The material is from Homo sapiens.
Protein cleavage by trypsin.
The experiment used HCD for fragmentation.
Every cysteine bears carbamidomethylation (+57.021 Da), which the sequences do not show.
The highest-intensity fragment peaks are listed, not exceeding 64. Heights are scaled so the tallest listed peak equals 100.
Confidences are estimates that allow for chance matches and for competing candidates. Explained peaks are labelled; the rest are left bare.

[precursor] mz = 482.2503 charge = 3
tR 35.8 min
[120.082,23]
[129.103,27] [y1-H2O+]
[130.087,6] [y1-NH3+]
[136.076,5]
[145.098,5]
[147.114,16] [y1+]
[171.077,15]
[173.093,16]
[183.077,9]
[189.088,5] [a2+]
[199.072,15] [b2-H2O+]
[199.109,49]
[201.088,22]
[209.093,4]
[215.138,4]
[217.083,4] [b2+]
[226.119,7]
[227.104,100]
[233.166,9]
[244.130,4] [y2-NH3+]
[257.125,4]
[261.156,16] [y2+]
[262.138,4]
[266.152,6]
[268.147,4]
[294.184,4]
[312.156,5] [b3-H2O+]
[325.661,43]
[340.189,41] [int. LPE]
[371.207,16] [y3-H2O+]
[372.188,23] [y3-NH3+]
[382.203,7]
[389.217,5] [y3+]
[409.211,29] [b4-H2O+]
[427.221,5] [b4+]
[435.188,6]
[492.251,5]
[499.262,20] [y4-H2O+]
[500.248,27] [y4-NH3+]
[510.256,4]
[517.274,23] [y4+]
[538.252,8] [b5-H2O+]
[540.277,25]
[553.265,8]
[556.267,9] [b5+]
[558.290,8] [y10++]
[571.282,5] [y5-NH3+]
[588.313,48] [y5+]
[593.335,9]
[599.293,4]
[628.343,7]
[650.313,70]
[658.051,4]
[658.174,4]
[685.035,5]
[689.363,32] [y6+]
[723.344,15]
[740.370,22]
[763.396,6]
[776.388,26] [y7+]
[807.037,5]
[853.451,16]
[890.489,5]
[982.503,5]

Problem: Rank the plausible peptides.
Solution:
  ESLPELSTAQQNK | 0.99

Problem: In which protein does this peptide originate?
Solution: COP9 signalosome complex subunit 7b (COPS7B, Q9H9Q2), residues 83 to 95.

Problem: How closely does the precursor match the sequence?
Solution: Referenced to the computed m/z of 482.2475, the error is +5.9 ppm.

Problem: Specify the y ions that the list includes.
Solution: y1, y2, y3, y4, y5, y6, y7 and y10.